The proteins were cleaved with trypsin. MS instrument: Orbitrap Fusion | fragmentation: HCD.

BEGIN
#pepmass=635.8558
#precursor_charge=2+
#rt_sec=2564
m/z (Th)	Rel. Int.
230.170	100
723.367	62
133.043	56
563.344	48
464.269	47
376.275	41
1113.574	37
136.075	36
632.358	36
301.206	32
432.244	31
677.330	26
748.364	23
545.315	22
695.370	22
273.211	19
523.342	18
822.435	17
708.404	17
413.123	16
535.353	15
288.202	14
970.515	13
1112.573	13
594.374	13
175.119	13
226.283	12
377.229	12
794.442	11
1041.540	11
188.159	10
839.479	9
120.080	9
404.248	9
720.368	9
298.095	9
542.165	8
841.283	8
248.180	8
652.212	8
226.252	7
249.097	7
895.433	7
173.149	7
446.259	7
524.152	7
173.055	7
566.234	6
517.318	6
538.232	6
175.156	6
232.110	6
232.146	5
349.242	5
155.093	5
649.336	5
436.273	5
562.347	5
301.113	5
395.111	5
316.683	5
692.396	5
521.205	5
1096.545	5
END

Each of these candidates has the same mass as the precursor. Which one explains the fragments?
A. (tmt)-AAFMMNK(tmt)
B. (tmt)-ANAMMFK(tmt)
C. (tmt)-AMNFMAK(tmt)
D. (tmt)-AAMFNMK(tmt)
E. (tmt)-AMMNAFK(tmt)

(tmt)-AMMNAFK(tmt), choice E. Matched b and y ions: 4 for A, 6 for B, 6 for C, 4 for D and 9 for E.

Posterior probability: 99%
Annotation: 376.28 [y1 +K(tmt)], 523.34 [y2 +F], 594.37 [y3 +A], 970.52 [y6 +MMN], 301.21 [b1 +(tmt)-A], 432.24 [b2 +M], 677.33 [b4 +MN], 748.36 [b5 +A], 895.43 [b6 +F], 822.44 [y5-NH3], 273.21 [a1], 404.25 [a2], 649.34 [a4], 720.37 [a5], 120.08 [imm(F)], 230.17 [whole tag]